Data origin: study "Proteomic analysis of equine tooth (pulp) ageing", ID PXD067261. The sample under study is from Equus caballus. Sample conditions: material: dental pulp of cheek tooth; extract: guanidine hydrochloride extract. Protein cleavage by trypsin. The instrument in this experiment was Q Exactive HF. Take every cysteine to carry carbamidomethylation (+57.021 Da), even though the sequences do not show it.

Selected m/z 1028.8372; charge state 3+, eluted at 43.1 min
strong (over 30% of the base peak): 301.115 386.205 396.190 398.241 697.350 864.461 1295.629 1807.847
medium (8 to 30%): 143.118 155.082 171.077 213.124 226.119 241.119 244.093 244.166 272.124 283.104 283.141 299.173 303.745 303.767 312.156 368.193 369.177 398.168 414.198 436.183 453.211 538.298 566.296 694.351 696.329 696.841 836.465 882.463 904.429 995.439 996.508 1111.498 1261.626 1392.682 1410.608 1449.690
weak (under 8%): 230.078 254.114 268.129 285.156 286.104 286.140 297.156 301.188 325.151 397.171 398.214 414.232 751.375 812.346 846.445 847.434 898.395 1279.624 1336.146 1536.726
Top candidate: GDAGLP[Oxidation]GPQGLQGLP[Oxidation]GTSGPP[Oxidation]GENGKP[Oxidation]GEPGPK (long shot, 35%)
Ions assigned:
- y4, 398.241
- y7, 697.350
- y9-H2O, 864.461
- b4, 301.115
- y19, 1807.847
- a5, 386.205
- y13, 1295.629
- b5-H2O, 396.190
- y19++, 904.429
- y6-H2O, 566.296
- int(P[Oxidation]G), 171.077
- y14, 1392.682
- b5, 414.198
- y2, 244.166
- y14++, 696.841
- int(PQ), 226.119
- y10, 996.508
- b3, 244.093
- y9, 882.463
- b4-H2O, 283.104
- y15, 1449.690
- int(P[Oxidation]GT), 272.124
- int(GPQ), 283.141
- int(P[Oxidation]GPQG), 453.211
- int(QGL), 299.173
- int(GP), 155.082
- b28++, 1279.624
- y16, 1536.726
- int(PP[Oxidation]GE), 397.171
- y3, 301.188
- y28++, 1336.146
- int(P[Oxidation]GP), 268.129
- int(P[Oxidation]GT-H2O), 254.114
- int(GPP[Oxidation]G), 325.151